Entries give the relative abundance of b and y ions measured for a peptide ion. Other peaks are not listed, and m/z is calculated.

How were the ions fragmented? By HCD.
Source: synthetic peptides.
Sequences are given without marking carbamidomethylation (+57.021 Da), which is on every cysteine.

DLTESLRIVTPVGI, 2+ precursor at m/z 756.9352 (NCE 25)
132.102 3 y1
189.123 15 y2
229.118 6 b2
288.192 4 y3
330.166 4 b3
385.245 100 y4
408.217 1 b7++
459.209 1 b4
464.759 2 b8++
486.292 66 y5
514.293 3 b9++
546.241 1 b5
564.817 12 b10++
585.361 2 y6
613.343 17 b11++
642.880 1 y12++
662.877 4 b12++
691.388 6 b13++
698.445 1 y7
815.426 6 b7
854.546 6 y8
928.510 9 b8
967.630 3 y9
1027.578 69 b9
1054.662 6 y10
1128.626 96 b10
1183.704 4 y11
1284.752 3 y12
1324.747 13 b12
1381.769 5 b13

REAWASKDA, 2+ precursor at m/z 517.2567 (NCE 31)
205.082 18 y2
333.177 14 y3
357.188 8 b3
420.209 10 y4
472.733 100 b8++
543.267 21 b4
614.305 66 b5
701.337 87 b6
829.432 29 b7

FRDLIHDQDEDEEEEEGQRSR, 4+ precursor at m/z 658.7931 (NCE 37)
175.119 16 y1
262.151 10 y2
273.659 2 y4++
302.170 20 y5++
304.177 5 b2
366.691 20 y6++
391.719 26 b6++
419.204 25 b3
431.212 17 y7++
449.233 40 b7++
495.734 17 y8++
513.262 9 b8++
532.288 39 b4
560.255 16 y9++
570.775 19 b9++
603.332 7 y5
624.776 49 y10++
635.297 6 b10++
645.372 100 b5
663.267 18 y16+++
682.290 24 y11++
692.810 16 b11++
732.375 4 y6
746.811 32 y12++
757.331 7 b12++
782.431 15 b6
804.324 30 y13++
821.853 4 b13++
868.354 20 y14++
886.374 4 b14++
897.458 11 b7
925.867 30 y15++
994.397 4 y16++

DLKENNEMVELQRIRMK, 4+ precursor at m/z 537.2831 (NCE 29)
147.113 9 y1
229.118 7 b2
357.674 1 b6++
391.569 1 y9+++
416.253 1 y6++
422.196 3 b7++
472.795 4 y7++
486.256 2 b4
537.316 100 y8++
586.850 39 y9++
640.005 10 y15+++
652.370 32 y10++
714.342 3 b6
716.892 6 y11++
843.384 3 b7
895.456 1 y14++

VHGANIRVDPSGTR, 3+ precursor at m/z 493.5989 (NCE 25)
175.119 1 y1
237.135 24 b2
259.140 1 y5++
294.156 1 b3
316.654 1 y6++
365.193 1 b4
374.714 1 b7++
444.238 1 y8++
481.762 14 b9++
500.780 1 y9++
517.273 21 y5
557.802 1 y10++
592.320 1 b6
593.320 3 y11++
602.315 1 b12++
621.831 100 y12++
632.300 1 y6
652.839 1 b13++
731.368 1 y7

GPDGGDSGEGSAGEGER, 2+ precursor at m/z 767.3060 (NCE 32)
155.081 38 b2
270.108 51 b3
327.130 34 b4
361.183 36 y3
547.247 49 y5
738.795 56 y16++
762.338 100 y8
891.380 39 y9
948.402 79 y10
1035.434 65 y11
1150.461 35 y12
1264.504 60 y14
1379.531 69 y15